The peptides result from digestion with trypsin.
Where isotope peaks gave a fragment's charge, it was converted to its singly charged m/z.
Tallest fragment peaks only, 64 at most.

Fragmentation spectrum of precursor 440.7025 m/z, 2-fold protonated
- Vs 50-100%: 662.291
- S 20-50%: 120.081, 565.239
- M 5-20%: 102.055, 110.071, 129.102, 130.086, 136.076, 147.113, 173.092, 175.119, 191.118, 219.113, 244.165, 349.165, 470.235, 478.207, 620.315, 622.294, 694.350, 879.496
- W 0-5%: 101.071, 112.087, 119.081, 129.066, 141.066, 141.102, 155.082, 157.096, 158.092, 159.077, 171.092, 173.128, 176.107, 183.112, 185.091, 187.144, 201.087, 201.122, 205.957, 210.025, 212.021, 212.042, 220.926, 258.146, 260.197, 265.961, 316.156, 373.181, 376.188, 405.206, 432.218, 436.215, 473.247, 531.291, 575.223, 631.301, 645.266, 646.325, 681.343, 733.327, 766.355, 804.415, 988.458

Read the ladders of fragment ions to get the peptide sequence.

A neutral mass of 879.390 Da follows from the precursor at m/z 440.7025 with charge 2+.

From the C-terminus, the y series, with water plus one proton (19.018) as its origin:
y1 175.119: +156.101 = R
y? 349.165: +174.046 = maybe S + S
y? 478.207: +129.042 = E
y? 565.239: +87.032 = S
y? 662.291: +97.052 = P
y? 733.327: +71.036 = A
What is left from the last y ion to MH+: 147.07 = F

These singly charged ions give only part of the sequence: FAPSE{174.046}R.

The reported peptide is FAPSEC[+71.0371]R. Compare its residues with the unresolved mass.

C[+71.0371] weighs 174.046, for the gap of 174.046.
The peptide's calculated mass is 879.391 Da.

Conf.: 90%
Ion assignments: {"y5": 662.29, "immonium F": 120.08, "y4": 565.24, "a2": 191.12, "y1": 175.12, "y2": 349.17, "y3": 478.21, "immonium E": 102.06, "b2": 219.11, "immonium R-17": 112.09, "y6": 733.33, "int PS-28": 157.10, "int PS": 185.09, "y1-17": 158.09, "y5-17": 645.27}